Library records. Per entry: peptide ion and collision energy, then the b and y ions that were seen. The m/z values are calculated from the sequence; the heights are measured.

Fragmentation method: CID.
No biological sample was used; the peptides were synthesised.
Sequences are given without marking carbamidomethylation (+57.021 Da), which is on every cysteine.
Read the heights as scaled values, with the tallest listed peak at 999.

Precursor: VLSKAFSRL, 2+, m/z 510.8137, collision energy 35
213.160/130 b2
288.203/20 y2
300.192/80 b3
361.221/90 y6 2+
375.235/120 y3
404.737/999 y7 2+
428.287/90 b4
445.266/400 b8 2+
461.279/380 y8 2+
499.324/110 b5
522.303/470 y4
593.341/969 y5
646.392/40 b6
721.436/190 y6
733.424/20 b7
808.468/599 y7
889.525/60 b8

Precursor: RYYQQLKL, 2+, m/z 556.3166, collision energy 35
260.197/140 y2
306.150/50 b4 2+
315.203/20 y5 2+
320.172/20 b2
370.180/60 b5 2+
373.281/50 y3
426.722/30 b6 2+
483.235/70 b3
490.769/60 b7 2+
501.340/20 y4
611.294/130 b4
739.352/340 b5
852.436/999 b6
955.525/10 y7
980.531/50 b7

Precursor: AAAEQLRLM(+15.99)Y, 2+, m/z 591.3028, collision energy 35
182.081/40 y1
214.119/30 b3
329.117/150 y2
343.161/50 b4
420.226/20 y6 2+
427.248/60 b8 2+
442.201/210 y3
471.220/80 b5
484.747/30 y7 2+
500.766/999 b9 2+
520.266/230 y8 2+
555.784/30 y9 2+
584.304/110 b6
598.302/270 y4
711.386/240 y5
740.405/330 b7
839.444/200 y6
853.489/250 b8
968.487/80 y7
1000.524/100 b9
1039.524/50 y8

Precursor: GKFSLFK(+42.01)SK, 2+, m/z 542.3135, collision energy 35
186.124/190 b2
234.145/40 y2
333.192/160 b3
404.250/100 y3
420.224/60 b4
449.755/20 y7 2+
513.803/40 y8 2+
533.308/480 b5
551.319/260 y4
664.403/170 y5
680.377/60 b6
751.435/559 y6
850.482/80 b7
898.503/999 y7
937.514/50 b8

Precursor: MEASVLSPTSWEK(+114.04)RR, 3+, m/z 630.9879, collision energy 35
261.090/90 b2
332.127/50 b3
419.159/20 b4
488.260/10 y6 2+
518.228/40 b5
538.783/50 y7 2+
573.358/50 y3
587.310/70 y8 2+
687.368/370 y10 2+
736.902/160 y11 2+
780.872/160 b13 2+
815.397/10 b8
815.937/999 y13 2+
880.458/70 y14 2+

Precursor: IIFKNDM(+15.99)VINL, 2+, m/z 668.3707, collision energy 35
227.175/110 b2
246.145/380 y2
359.229/100 y3
366.208/10 b6 2+
374.244/50 b3
458.297/60 y4
489.260/120 b8 2+
502.339/30 b4
545.802/270 b9 2+
555.287/190 y9 2+
602.823/619 b10 2+
605.333/40 y5
611.829/50 y10 2+
616.382/20 b5
731.409/40 b6
834.403/30 y7
878.444/150 b7
962.498/60 y8
977.512/410 b8
1090.597/999 b9
1109.566/270 y9
1204.639/20 b10

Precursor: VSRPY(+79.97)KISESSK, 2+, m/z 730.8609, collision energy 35
234.145/30 y2
321.177/130 y3
325.671/10 y6 2+
343.209/649 b3
450.219/80 y4
506.255/30 b8 2+
537.251/200 y5
559.760/40 y9 2+
570.776/60 b9 2+
614.292/120 b10 2+
637.811/190 y10 2+
650.336/170 y6
657.808/270 b11 2+
681.327/170 y11 2+
683.291/100 b5
778.430/60 y7
811.386/120 b6
924.470/160 b7
1011.502/60 b8
1021.460/20 y8
1118.513/999 y9
1140.545/390 b9
1227.577/50 b10
1314.609/120 b11

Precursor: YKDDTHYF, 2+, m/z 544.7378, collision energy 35
166.086/40 y1
292.166/220 b2
312.137/30 b5 2+
329.150/300 y2
380.667/130 b6 2+
407.193/80 b3
462.198/999 b7 2+
463.206/250 y7 2+
466.208/80 y3
522.219/400 b4
567.256/240 y4
623.267/30 b5
682.283/100 y5
760.326/559 b6
797.310/899 y6
923.389/80 b7
925.405/40 y7

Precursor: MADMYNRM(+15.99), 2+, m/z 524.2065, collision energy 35
166.053/220 y1
203.085/250 b2
300.134/10 y4 2+
318.112/529 b3
322.154/100 y2
365.654/30 y5 2+
423.168/120 y6 2+
436.197/569 y3
441.683/300 b7 2+
449.152/330 b4
458.686/140 y7 2+
599.261/999 y4
612.216/210 b5
726.259/40 b6
730.301/350 y5
845.328/859 y6
882.360/320 b7
916.365/210 y7

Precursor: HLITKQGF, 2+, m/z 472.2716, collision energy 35
166.086/599 y1
223.108/266 y2
240.134/466 y4 2+
251.150/133 b2
351.166/333 y3
361.221/133 b6 2+
389.732/799 b7 2+
465.282/799 b4
479.261/799 y4
593.377/999 b5
721.436/200 b6
778.457/133 b7

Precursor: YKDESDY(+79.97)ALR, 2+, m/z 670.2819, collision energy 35
288.203/20 y2
292.166/190 b2
359.240/30 y3
407.193/130 b3
536.235/100 b4
588.750/270 y9 2+
602.270/350 y4
623.267/30 b5
717.297/110 y5
738.294/190 b6
804.329/420 y6
933.371/170 y7
981.324/20 b7
1048.398/999 y8
1052.361/30 b8
1165.445/90 b9

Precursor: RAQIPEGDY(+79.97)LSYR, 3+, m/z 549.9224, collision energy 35
175.119/20 y1
235.148/10 b4 2+
269.653/10 y4 2+
283.674/60 b5 2+
338.182/120 y2
348.195/40 b6 2+
356.204/60 b3
376.706/30 b7 2+
425.214/160 y3
434.220/50 b8 2+
448.681/70 y6 2+
469.288/829 b4
477.192/470 y7 2+
538.298/250 y4
541.713/70 y8 2+
555.734/30 b9 2+
590.240/999 y9 2+
612.276/130 b10 2+
646.782/60 y10 2+
655.792/100 b11 2+
695.383/210 b6
710.811/10 y11 2+
737.324/20 b12 2+
752.405/40 b7
781.328/80 y5
867.432/20 b8
896.355/40 y6
953.376/80 y7
1082.419/10 y8
1110.462/20 b9
1179.472/10 y9

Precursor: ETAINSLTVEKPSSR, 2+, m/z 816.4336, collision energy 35
262.151/33 y2
302.135/50 b3
349.183/33 y3
415.219/33 b4
446.236/949 y4
452.248/50 y8 2+
508.790/50 y9 2+
529.262/17 b5
552.306/100 y10 2+
574.331/682 y5
593.819/33 b11 2+
609.328/200 y11 2+
616.294/17 b6
642.346/67 b12 2+
665.870/300 y12 2+
685.862/67 b13 2+
701.388/366 y13 2+
703.373/516 y6
729.378/166 b7
751.912/949 y14 2+
802.442/483 y7
830.425/33 b8
903.489/999 y8
929.494/100 b9
1016.573/333 y9
1058.536/117 b10
1103.605/483 y10
1186.631/67 b11
1217.648/583 y11
1283.684/33 b12
1330.733/33 y12
1457.748/50 b14